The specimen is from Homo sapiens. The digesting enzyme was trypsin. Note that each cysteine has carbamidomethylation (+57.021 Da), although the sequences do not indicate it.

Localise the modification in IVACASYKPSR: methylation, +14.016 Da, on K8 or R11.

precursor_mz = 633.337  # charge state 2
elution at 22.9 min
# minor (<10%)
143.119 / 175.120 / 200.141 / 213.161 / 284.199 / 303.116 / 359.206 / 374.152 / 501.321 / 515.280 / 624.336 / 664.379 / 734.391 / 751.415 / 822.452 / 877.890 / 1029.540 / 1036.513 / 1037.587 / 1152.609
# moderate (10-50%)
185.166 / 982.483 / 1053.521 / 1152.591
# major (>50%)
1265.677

K8 fits y1 at 175.120 and y3 at 359.206; the alternative, R11, fails to. The site is K8, that is, IVACASYK(+14.02)PSR.

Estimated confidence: 90%
Matched peaks: 175.12 y1, 185.17 a2, 213.16 b2, 284.20 b3, 303.12 int. ACA, 359.21 y3, 501.32 y4, 624.34 precursor-H2O++, 664.38 y5, 734.39 y6-NH3, 751.42 y6, 822.45 y7, 982.48 y8, 1053.52 y9, 1152.59 y10, 1265.68 precursor